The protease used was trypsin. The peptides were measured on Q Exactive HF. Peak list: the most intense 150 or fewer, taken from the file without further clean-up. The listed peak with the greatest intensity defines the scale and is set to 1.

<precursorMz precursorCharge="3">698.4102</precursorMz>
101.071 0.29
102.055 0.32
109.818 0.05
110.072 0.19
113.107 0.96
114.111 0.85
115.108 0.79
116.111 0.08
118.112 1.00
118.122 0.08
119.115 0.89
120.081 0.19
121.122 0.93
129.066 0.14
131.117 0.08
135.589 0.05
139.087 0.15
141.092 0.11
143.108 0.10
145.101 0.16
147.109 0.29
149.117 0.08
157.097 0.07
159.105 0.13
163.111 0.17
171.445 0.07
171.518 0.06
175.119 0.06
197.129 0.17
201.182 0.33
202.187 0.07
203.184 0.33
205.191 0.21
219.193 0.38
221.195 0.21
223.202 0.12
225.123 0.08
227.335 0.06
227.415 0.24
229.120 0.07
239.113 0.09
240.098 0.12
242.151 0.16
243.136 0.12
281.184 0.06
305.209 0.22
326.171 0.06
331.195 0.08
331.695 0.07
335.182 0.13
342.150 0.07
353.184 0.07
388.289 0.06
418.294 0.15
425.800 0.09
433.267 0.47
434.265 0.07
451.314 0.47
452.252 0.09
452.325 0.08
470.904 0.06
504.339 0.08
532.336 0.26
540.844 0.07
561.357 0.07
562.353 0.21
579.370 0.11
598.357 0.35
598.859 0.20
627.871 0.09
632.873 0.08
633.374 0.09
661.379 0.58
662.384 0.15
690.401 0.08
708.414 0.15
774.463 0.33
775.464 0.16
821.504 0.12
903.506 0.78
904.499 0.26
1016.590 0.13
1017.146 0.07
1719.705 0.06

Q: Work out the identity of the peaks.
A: 451.314 is y1, 579.370 is y2, 708.414 is y3, 821.504 is y4, 433.267 is b1, 532.336 is b2, 661.379 is b3, 774.463 is b4, 903.506 is b5, 1016.590 is b6, 562.353 is y2-NH3, 690.401 is y3-H2O, 504.339 is a2, 633.374 is a3, 101.071 is Q immonium, 102.055 is E immonium, 305.209 is cleaved tag, 113.107 is reporter ion, 114.111 is reporter ion, 115.108 is reporter ion, 116.111 is reporter ion, 118.112 is reporter ion, 118.122 is reporter ion, 119.115 is reporter ion, 121.122 is reporter ion, 662.384 is b3 isotope, 775.464 is b4 isotope

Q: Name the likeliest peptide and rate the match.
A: [+304.2054]-QVELELQQIEQK[+304.2054]
Chance of being right: 90%
Not ruled out: nothing close

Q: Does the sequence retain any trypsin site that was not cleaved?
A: No site was missed.

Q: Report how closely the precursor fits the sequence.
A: The theoretical m/z is 698.4069, which gives an error of +4.7 ppm.

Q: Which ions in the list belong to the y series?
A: y1, y2, y3 and y4.

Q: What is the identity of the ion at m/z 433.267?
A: The peak at m/z 433.267 belongs to b1, i.e. the first residue (Q), charge 1+.